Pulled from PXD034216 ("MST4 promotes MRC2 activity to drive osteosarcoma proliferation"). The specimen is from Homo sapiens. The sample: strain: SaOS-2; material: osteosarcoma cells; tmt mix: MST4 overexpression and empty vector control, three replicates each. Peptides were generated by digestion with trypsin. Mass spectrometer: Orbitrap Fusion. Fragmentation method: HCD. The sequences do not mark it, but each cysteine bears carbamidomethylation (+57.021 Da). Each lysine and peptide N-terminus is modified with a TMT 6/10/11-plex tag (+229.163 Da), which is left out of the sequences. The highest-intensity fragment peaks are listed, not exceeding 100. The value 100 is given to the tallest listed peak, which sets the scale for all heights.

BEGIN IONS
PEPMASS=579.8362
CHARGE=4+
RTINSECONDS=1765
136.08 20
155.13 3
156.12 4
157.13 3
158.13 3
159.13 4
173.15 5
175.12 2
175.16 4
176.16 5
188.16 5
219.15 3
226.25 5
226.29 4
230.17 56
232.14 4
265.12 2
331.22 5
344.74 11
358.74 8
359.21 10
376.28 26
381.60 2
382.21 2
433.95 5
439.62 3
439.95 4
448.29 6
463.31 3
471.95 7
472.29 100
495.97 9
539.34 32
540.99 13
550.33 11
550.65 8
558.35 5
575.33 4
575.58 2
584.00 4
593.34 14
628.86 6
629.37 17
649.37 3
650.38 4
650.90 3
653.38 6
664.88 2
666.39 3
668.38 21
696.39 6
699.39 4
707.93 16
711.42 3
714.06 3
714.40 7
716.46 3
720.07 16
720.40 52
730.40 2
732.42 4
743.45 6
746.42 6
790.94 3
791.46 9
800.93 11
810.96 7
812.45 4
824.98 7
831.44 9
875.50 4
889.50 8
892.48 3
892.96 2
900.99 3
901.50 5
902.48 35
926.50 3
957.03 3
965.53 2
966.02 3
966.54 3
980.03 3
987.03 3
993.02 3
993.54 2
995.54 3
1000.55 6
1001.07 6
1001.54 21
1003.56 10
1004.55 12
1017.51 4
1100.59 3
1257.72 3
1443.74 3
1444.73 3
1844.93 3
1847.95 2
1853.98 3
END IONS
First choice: EKPKEDAYEYK (confidence 0.99)
Modifications: only the fixed ones
Theoretical neutral mass: 2315.3184 Da
Error: -1.2 ppm
Matched intensity: 52%
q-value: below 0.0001
Source protein: U3 small nucleolar ribonucleoprotein protein MPP10 (MPHOSPH10, O00566)
Measured neutral mass: 2315.316 Da
Stretches of unproven order: P3-E5
Ion assignments: 136.08 is imm Y; 230.17 is cleaved tag; 331.22 is a1; 358.74 is b2^2; 359.21 is b1; 376.28 is y1; 433.95 is b5^3; 472.29 is b6^3; 495.97 is b7^3; 539.34 is y2; 550.33 is b8^3; 575.33 is precursor-H2O^4; 575.58 is precursor-NH3^4; 593.34 is b9^3; 653.38 is y10^3; 668.38 is y3; 699.39 is int. PKED; 707.93 is b6^2; 716.46 is b2; 743.45 is b7^2; 800.93 is y9^2; 824.98 is b8^2; 831.44 is y4; 889.50 is b9^2; 902.48 is y5; 1017.51 is y6